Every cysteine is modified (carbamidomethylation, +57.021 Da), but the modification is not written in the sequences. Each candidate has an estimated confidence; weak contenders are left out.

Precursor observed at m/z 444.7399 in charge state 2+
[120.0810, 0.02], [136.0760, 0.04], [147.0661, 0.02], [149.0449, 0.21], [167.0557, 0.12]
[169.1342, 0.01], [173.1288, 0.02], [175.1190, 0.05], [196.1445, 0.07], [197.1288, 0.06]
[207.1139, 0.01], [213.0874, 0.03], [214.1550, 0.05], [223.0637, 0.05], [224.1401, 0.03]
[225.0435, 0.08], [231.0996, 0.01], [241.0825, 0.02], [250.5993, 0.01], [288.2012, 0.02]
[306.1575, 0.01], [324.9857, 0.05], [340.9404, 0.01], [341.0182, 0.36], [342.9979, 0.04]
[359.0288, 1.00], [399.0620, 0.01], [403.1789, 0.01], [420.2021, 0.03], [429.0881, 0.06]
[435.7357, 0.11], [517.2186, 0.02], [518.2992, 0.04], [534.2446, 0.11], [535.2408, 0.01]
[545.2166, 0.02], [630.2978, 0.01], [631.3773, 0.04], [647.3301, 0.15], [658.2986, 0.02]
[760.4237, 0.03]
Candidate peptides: {"QLLNNMR": "secure"}
Modified residues: none
Molecular formula: C36H65N13O11S
Calculated monoisotopic mass: 887.4647 Da
Error: +0.6 ppm
Matched intensity: 19%
Protein match: Keratin, type I cytoskeletal 10 (KRT10, P13645)
Taxon: Homo sapiens
Neutral mass: 887.465 Da
Residues the ladder does not order: Q1-L2
Annotated peaks:
[120.0810, 0.02] [unassigned], [136.0760, 0.04] [unassigned], [147.0661, 0.02] [unassigned], [149.0449, 0.21] [unassigned], [167.0557, 0.12] [unassigned]
[169.1342, 0.01] [unassigned], [173.1288, 0.02] [unassigned], [175.1190, 0.05] [y1], [196.1445, 0.07] [unassigned], [197.1288, 0.06] [unassigned]
[207.1139, 0.01] [unassigned], [213.0874, 0.03] [unassigned], [214.1550, 0.05] [a2], [223.0637, 0.05] [unassigned], [224.1401, 0.03] [b2-18]
[225.0435, 0.08] [unassigned], [231.0996, 0.01] [unassigned], [241.0825, 0.02] [unassigned], [250.5993, 0.01] [unassigned], [288.2012, 0.02] [unassigned]
[306.1575, 0.01] [y2], [324.9857, 0.05] [unassigned], [340.9404, 0.01] [unassigned], [341.0182, 0.36] [unassigned], [342.9979, 0.04] [unassigned]
[359.0288, 1.00] [unassigned], [399.0620, 0.01] [unassigned], [403.1789, 0.01] [y3-17], [420.2021, 0.03] [y3], [429.0881, 0.06] [unassigned]
[435.7357, 0.11] [p-18^2+], [517.2186, 0.02] [y4-17], [518.2992, 0.04] [unassigned], [534.2446, 0.11] [y4], [535.2408, 0.01] [unassigned]
[545.2166, 0.02] [unassigned], [630.2978, 0.01] [y5-17], [631.3773, 0.04] [unassigned], [647.3301, 0.15] [y5], [658.2986, 0.02] [unassigned]
[760.4237, 0.03] [unassigned]

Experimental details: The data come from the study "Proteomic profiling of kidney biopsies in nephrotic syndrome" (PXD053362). Species of origin: Homo sapiens. Experimental condition: material: laser-microdissected kidney biopsy tissue (FFPE); clinical group: idiopathic nephrotic syndrome. Digest: trypsin. Spectra were acquired by HCD fragmentation; the instrument was Orbitrap Exploris 480.